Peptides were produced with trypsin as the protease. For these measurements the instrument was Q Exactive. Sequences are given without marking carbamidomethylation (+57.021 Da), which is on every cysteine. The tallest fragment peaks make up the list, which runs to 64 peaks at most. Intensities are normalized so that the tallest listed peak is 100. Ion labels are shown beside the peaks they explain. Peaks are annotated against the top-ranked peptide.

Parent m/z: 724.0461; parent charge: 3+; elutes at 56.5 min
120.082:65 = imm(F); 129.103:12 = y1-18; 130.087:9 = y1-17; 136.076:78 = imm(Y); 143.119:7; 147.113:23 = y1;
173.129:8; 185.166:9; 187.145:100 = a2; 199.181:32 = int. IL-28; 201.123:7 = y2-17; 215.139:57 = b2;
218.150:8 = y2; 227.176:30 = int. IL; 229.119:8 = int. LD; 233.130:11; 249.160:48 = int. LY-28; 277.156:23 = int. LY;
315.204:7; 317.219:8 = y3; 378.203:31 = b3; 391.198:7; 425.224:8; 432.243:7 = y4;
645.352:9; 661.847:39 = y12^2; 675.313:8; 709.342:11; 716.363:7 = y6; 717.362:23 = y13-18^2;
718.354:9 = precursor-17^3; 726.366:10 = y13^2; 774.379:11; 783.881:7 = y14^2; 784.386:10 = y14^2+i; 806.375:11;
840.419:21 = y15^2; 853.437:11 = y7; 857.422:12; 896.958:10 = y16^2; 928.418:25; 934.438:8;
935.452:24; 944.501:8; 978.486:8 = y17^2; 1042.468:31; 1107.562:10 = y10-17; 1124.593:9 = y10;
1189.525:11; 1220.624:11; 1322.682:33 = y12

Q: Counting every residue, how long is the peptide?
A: 19 residues in total.

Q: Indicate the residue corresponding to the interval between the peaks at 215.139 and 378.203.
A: With a residue mass of 163.063, tyrosine (Y) matches the gap of 163.064.

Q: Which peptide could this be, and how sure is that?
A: TLYILDEPTTGLHFHDVAK 99%

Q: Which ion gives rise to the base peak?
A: It is a2 at m/z 187.145: the first 2 residues (TL), charge 1+, minus CO.

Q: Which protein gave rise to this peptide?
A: UvrABC system protein A (uvrA, P0C0Z2), residues 874 to 892.